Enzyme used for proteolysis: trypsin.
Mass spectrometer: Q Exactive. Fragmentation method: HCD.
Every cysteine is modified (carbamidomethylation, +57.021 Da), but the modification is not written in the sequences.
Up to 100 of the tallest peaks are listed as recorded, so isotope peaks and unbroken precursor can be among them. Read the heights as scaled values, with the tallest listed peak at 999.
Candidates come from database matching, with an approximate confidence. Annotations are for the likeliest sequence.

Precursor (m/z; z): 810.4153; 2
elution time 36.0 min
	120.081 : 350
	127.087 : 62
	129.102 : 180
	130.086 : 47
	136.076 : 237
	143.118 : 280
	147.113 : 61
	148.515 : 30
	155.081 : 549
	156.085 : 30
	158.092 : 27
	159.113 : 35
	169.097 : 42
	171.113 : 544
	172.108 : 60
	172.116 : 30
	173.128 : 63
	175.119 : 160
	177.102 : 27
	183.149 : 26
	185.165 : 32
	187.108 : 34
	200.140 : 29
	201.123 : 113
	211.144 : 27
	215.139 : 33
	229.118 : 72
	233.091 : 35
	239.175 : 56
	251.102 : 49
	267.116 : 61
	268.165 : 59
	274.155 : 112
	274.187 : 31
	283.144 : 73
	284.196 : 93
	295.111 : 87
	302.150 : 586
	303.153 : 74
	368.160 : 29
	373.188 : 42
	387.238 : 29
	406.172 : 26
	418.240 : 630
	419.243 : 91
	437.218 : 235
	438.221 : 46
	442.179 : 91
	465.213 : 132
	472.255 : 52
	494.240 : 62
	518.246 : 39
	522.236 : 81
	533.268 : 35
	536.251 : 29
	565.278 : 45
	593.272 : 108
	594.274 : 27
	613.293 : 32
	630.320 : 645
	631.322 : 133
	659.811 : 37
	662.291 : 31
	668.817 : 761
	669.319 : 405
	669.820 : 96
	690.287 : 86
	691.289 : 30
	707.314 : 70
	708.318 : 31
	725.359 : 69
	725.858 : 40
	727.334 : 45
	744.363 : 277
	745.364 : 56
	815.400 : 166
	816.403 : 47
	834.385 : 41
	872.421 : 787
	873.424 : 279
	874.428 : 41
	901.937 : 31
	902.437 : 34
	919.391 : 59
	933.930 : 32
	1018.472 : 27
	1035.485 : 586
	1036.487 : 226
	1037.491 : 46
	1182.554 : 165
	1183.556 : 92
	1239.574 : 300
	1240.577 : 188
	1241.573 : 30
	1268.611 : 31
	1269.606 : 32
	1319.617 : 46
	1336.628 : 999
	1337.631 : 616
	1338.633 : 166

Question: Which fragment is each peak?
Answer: 120.08 [Imm-F], 127.09 [int. PG-CO], 136.08 [Imm-Y], 143.12 [a2], 155.08 [int. PG], 156.09 [int. PG M+1], 158.09 [y1-NH3], 159.11 [int. SV-CO], 169.10 [int. SV-H2O], 171.11 [b2], 172.12 [b2 M+1], 175.12 [y1], 183.15 [int. IP-CO], 187.11 [int. SV], 211.14 [int. IP], 268.17 [int. IPG], 274.19 [y2], 284.20 [b3], 302.15 [int. PGF], 303.15 [int. PGF M+1], 368.16 [int. GFY], 406.17 [int. YGAN], 418.24 [y4], 419.24 [y4 M+1], 465.21 [int. PGFY], 518.25 [y10++], 522.24 [int. PGFYG], 533.27 [y5], 593.27 [int. PGFYGA], 594.27 [int. PGFYGA M+1], 613.29 [y6-NH3], 630.32 [y6], 631.32 [y6 M+1], 659.81 [y13-H2O++], 668.82 [y13++], 669.32 [y13++ M+1], 669.82 [y13++ M+2], 725.36 [y14++], 725.86 [y14++ M+1], 727.33 [y7-NH3], 744.36 [y7], 745.36 [y7 M+1], 815.40 [y8], 816.40 [y8 M+1], 872.42 [y9], 873.42 [y9 M+1], 874.43 [y9 M+2], 1035.49 [y10], 1036.49 [y10 M+1], 1037.49 [y10 M+2], 1182.55 [y11], 1183.56 [y11 M+1], 1239.57 [y12], 1240.58 [y12 M+1], 1241.57 [y12 M+2], 1336.63 [y13], 1337.63 [y13 M+1], 1338.63 [y13 M+2]

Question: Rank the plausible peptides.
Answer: AVIPGFYGANPDGSVR (prob. 0.99)